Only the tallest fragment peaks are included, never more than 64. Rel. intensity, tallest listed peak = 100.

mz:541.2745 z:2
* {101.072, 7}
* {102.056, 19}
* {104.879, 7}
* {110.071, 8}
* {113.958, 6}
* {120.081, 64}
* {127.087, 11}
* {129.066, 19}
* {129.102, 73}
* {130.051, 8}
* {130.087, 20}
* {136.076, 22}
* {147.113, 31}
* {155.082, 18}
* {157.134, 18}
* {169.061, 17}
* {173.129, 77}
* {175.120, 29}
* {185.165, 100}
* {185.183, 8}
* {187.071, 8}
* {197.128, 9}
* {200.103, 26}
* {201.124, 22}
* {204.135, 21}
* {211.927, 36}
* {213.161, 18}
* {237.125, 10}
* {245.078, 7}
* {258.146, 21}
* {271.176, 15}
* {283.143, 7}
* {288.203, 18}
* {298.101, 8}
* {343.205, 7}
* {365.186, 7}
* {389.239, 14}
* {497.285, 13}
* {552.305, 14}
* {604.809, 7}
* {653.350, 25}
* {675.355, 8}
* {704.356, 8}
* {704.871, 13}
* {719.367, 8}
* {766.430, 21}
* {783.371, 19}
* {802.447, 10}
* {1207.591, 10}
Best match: EGELTYLEK (confidence 99%)
Modified residues: none
Formula: C48H76N10O18
Theoretical neutral mass: 1080.5339 Da
Bond coverage: 6 of 8
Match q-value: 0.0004
Protein match: IMPACT family member YvyE (yvyE, P32437)
Position in protein: 200-208
Fragment matches: 102.06 (a1), 129.10 (y1-H2O), 130.09 (y1-NH3), 136.08 (imm(Y)), 147.11 (y1), 169.06 (b2-H2O), 187.07 (b2), 258.15 (y2-H2O), 298.10 (b3-H2O), 389.24 (y3), 552.31 (y4), 653.35 (y5), 766.43 (y6)

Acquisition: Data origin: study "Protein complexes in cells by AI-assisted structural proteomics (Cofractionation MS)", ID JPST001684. Sample source (organism): Bacillus subtilis subsp. subtilis str. 168. Experimental condition: strain: 168. Digest: trypsin. Spectra from Q Exactive.